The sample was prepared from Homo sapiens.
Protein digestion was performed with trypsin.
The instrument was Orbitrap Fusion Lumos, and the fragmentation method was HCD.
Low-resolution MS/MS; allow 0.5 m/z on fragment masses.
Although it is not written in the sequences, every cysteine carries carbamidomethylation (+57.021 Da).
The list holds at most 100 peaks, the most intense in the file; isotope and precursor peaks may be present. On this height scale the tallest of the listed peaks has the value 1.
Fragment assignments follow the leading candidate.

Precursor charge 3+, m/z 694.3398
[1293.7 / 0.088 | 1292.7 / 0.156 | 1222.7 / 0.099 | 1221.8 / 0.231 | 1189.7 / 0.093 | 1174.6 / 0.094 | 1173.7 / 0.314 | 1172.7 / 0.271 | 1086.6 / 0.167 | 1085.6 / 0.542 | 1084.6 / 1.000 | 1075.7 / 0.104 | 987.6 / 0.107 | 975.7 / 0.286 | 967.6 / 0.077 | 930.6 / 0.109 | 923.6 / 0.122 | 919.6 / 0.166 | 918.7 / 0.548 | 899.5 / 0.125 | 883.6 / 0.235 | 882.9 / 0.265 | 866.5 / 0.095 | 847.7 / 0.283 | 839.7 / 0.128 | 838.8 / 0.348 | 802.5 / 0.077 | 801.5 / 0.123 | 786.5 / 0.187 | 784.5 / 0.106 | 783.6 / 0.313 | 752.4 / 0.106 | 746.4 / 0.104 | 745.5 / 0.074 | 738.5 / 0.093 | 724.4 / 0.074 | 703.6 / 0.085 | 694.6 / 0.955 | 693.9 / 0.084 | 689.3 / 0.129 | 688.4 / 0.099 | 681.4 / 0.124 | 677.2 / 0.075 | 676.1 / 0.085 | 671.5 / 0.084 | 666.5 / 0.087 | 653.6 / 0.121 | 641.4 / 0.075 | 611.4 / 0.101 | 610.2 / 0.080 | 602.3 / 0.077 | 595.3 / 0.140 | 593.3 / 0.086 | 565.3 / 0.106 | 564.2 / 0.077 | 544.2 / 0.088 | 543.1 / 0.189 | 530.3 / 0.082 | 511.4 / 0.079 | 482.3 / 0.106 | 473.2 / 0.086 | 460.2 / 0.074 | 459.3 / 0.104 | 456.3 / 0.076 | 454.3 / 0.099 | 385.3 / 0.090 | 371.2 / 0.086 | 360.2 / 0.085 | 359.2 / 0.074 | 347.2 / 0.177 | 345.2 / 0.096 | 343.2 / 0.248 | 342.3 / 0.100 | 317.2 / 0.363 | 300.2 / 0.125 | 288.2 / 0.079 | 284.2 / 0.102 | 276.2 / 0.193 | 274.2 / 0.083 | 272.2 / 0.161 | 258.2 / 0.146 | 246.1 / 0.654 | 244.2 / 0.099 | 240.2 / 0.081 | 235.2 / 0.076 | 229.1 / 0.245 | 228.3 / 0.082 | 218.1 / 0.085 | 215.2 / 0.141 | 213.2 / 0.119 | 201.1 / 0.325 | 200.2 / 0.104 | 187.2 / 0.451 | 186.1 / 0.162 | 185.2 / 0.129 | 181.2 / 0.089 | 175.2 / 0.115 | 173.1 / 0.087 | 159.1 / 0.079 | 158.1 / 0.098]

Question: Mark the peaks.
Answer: y(2) +EK at 276.2, y(3) +A at 347.2, y(6) +NNL at 688.4, y(7) +L at 801.5, y(8) +W at 987.6, y(9) +P at 1084.6, y(9) 2+ at 543.1, y(10) +H at 1221.8, y(10) 2+ at 611.4, y(11) +A at 1292.7, y(12) 2+ +L at 703.6, y(13) 2+ +C at 783.6, y(14) 2+ +Q at 847.7, y(15) 2+ +A at 882.9, y(16) 2+ +A at 918.7, y(17) 2+ +N at 975.7, b(2) +MN at 246.1, b(3) +A at 317.2, y(2)-H2O at 258.2, y(10)-H2O 2+ at 602.3, b(2)-NH3 at 229.1, b(3)-NH3 at 300.2, b(4)-NH3 at 371.2, b(13)-H2O 2+ at 745.5, a(2) at 218.1, a(4) at 360.2, y(9) isotope at 1085.6, y(10) isotope at 1222.7, y(11) isotope at 1293.7

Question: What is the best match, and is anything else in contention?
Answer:
1) MNAAQCLAHPWLNNLAEK	very high, 99%

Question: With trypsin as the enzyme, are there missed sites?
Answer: No missed cleavages.

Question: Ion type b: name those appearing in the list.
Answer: b2 and b3.

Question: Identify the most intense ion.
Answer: m/z: 1084.6 | Ion: y(9) | Description: the last 9 residues (PWLNNLAEK), charge 1+

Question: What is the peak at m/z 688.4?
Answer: m/z 688.4 is identified as y(6), representing the last 6 residues (NNLAEK), charge 1+.